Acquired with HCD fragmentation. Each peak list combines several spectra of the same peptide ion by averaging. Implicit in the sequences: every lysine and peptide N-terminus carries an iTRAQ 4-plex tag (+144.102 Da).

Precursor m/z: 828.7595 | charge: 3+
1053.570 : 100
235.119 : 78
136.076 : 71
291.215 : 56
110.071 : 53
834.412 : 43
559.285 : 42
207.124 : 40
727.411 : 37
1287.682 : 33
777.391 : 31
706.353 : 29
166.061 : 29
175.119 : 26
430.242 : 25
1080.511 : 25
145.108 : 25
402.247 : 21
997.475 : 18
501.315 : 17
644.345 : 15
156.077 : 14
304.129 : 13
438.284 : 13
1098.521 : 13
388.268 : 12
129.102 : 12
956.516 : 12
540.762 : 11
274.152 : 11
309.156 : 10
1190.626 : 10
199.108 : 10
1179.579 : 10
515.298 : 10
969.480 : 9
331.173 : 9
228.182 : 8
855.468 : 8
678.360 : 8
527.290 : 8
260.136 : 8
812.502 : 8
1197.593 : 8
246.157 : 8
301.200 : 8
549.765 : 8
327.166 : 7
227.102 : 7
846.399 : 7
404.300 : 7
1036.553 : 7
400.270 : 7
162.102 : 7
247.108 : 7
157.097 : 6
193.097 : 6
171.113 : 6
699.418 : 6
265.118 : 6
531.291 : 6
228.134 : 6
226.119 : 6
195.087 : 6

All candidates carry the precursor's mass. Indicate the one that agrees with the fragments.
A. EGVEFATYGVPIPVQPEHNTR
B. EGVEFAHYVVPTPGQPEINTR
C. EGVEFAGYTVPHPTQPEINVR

C

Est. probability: 99%
Marked peaks: imm(H) (110.071); internal GV-CO (129.102); imm(Y) (136.076); intact tag (145.108); internal GV (157.097); internal PT-CO (171.113); y1 (175.119); internal PT (199.108); internal PH-CO (207.124); internal QP (226.119); internal PE (227.102); internal IN (228.134); internal PH (235.119); a1 (246.157); internal YT-H2O (247.108); internal YT (265.118); b1 (274.152); internal PTQ-H2O (309.156); internal PTQ (327.166); b2 (331.173); a3 (402.247); b3 (430.242); y4 (501.315); y9²⁺ (527.290); a4 (531.291); b4 (559.285); y11²⁺ (644.345); a5 (678.360); b5 (706.353); y6 (727.411); b6 (777.391); b7 (834.412); y7 (855.468); y8 (956.516); a8 (969.480); b8 (997.475); y9 (1053.570); b9-H2O (1080.511); b9 (1098.521); b10-H2O (1179.579); y10 (1190.626); b10 (1197.593); y11 (1287.682)